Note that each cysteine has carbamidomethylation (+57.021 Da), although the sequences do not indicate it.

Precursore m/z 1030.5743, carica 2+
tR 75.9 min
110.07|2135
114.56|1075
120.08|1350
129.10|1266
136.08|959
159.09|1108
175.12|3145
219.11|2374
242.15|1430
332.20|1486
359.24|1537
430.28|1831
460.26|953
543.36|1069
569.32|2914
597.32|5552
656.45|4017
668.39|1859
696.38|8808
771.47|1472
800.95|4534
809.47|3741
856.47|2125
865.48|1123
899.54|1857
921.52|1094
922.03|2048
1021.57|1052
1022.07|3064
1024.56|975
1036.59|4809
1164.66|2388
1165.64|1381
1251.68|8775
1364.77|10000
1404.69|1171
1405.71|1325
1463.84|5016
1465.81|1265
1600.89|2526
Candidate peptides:
1. AFLQHVISQHQDLLAAIR 99%
PTMs: none
Explained intensity: 88%
Bond coverage: 14 of 17
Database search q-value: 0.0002
From protein: ATP synthase subunit alpha (atp5fa1, Q08BA1)
Organism: Danio rerio
Measured neutral mass: 2059.134 Da
Residues the ladder does not order: A1-F2, H10-Q11, A16-I17
Identified fragments: [(110.07, "imm. H"), (120.08, "imm. F"), (175.12, "y1+"), (219.11, "b2+"), (242.15, "internal LQ"), (332.20, "b3+"), (359.24, "y3+"), (430.28, "y4+"), (460.26, "b4+"), (543.36, "y5+"), (569.32, "a5+"), (597.32, "b5+"), (656.45, "y6+"), (668.39, "a6+"), (696.38, "b6+"), (771.47, "y7+"), (800.95, "y14++"), (809.47, "b7+"), (856.47, "y15-NH3++"), (921.52, "y16++"), (922.03, "y16++ isotope"), (1021.57, "prec-H2O++"), (1022.07, "prec-NH3++"), (1024.56, "b9+"), (1036.59, "y9+"), (1164.66, "y10+"), (1251.68, "y11+"), (1364.77, "y12+"), (1463.84, "y13+"), (1600.89, "y14+")]

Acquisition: The sample was prepared from Danio rerio. GI tract homogenized in 1% SDS with sonication; proteins run ~2 cm into 12% SDS-PAGE, in-gel reduction, alkylation and trypsin digestion; peptides extracted with formic acid/acetonitrile; label-free LC-MS/MS on Q Exactive HF. Proteins were proteolysed with trypsin. Fragment spectra were generated by HCD and measured on Q Exactive HF.